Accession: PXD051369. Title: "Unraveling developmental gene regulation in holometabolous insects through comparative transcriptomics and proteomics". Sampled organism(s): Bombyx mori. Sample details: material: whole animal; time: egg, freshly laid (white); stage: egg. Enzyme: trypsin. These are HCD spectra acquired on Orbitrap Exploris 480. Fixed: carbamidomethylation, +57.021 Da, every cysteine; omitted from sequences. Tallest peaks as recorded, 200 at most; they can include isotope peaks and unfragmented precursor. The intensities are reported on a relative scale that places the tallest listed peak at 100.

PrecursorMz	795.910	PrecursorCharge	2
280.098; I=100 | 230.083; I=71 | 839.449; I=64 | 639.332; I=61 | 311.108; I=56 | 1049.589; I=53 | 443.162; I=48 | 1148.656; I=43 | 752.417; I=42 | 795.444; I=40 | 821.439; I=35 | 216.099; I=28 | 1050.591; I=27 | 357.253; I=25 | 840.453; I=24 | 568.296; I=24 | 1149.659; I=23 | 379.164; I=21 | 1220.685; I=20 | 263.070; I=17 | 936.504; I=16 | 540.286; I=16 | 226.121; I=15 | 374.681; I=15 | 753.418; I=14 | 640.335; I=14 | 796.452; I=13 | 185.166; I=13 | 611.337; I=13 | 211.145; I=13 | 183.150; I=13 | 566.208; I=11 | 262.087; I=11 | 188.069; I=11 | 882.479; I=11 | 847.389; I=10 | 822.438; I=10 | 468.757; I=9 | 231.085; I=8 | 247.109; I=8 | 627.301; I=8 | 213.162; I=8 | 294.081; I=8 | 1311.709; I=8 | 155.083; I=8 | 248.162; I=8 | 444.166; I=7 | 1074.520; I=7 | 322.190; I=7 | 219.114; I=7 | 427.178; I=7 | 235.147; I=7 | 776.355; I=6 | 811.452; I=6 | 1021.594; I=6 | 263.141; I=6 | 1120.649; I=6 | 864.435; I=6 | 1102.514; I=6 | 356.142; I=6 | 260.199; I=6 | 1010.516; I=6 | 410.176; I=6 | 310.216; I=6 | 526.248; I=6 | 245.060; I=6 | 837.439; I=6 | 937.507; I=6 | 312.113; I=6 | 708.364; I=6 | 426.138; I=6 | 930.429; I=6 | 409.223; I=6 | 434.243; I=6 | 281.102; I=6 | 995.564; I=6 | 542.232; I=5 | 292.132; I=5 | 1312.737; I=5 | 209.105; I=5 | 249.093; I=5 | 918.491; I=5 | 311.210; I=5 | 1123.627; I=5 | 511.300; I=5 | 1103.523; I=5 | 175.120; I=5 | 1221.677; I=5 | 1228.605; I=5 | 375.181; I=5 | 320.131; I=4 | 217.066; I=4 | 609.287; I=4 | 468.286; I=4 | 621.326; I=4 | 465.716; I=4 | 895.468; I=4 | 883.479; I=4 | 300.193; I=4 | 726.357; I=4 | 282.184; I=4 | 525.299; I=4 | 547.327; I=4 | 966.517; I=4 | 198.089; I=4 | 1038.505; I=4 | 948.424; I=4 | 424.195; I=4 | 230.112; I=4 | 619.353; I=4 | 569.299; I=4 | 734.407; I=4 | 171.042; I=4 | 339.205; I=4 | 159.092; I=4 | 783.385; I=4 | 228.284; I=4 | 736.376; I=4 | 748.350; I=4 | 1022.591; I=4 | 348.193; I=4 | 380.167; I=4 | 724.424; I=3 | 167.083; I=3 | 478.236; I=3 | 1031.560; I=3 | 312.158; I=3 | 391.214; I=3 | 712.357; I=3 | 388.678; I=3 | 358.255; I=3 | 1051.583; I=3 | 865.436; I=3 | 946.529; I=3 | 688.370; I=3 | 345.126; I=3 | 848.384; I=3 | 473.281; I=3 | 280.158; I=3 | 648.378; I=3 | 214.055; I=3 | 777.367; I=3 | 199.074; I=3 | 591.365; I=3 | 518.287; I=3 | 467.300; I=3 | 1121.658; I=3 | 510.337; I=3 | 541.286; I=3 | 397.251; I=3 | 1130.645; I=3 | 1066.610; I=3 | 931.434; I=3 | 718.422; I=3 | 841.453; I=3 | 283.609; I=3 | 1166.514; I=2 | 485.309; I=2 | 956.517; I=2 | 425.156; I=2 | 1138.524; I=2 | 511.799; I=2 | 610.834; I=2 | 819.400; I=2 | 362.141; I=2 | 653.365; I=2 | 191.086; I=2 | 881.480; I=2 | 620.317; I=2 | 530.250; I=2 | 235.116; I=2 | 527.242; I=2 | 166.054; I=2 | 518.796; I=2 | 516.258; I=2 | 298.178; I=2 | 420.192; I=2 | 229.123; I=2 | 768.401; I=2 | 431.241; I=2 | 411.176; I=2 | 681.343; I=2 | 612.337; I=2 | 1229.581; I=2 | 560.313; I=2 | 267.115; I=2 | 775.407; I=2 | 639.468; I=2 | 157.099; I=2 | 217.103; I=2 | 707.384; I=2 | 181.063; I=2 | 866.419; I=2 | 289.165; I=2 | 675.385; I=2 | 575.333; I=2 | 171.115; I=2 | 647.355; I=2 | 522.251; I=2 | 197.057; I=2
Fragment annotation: y2+ = 280.098; y3+ = 443.162; y4+ = 542.232; b2+ = 213.162; b3+ = 300.193; b5+ = 568.296; b6+ = 639.332; b7+ = 752.417; b8+ = 839.449; b9+ = 936.504; b9++ = 468.757; b10+ = 1049.589; b10++ = 525.299; b11+ = 1148.656; y2-CH4SO+ = 216.099; y2-H2O+ = 262.087; y2-NH3+ = 263.070; y3-CH4SO+ = 379.164; y3-NH3+ = 426.138; y4-CH4SO+ = 478.236; y6-CH4SO+ = 688.370; y7-CH4SO+ = 775.407; b3-H2O+ = 282.184; b6-H2O+ = 621.326; b7-H2O+ = 734.407; b8-H2O+ = 821.439; b9-H2O+ = 918.491; b11-H2O+ = 1130.645; b12-H2O++ = 647.355; a2+ = 185.166; a6+ = 611.337; a7+ = 724.424; a8+ = 811.452; a10+ = 1021.594; int. PI-CO = 183.150; int. HA = 209.105; int. PI = 211.145; int. VY-CO = 235.147; int. VY = 263.141; int. LSP = 298.178; int. PIV = 310.216; int. YM[Oxidation] = 311.108; int. HAL = 322.190; int. SMH = 356.142; int. SPIV = 397.251; int. HALS = 409.223; int. VYM[Oxidation] = 410.176; int. SMHA = 427.178; int. PIVY = 473.281; int. PIVYM[Oxidation] = 620.317; y2-CH4SO+ M+1 = 217.103; y2+ M+1 = 281.102; int. YM[Oxidation] M+1 = 312.113; y3-CH4SO+ M+1 = 380.167; int. VYM[Oxidation] M+1 = 411.176; y3+ M+1 = 444.166; b5+ M+1 = 569.299; a6+ M+1 = 612.337; b6+ M+1 = 640.335; b7+ M+1 = 753.418; b8-H2O+ M+1 = 822.438; b8+ M+1 = 840.453; b8+ M+2 = 841.453; b9+ M+1 = 937.507; a10+ M+1 = 1022.591; b10+ M+1 = 1050.591; b11+ M+1 = 1149.659
Sequences that fit:
* IVSMHALSPIVYM[Oxidation]N	0.99
Chemical formula: C71H115N17O20S2
Theoretical neutral mass: 1589.7946 Da
Bond coverage: 10 of 13
Neutral mass: 1589.805 Da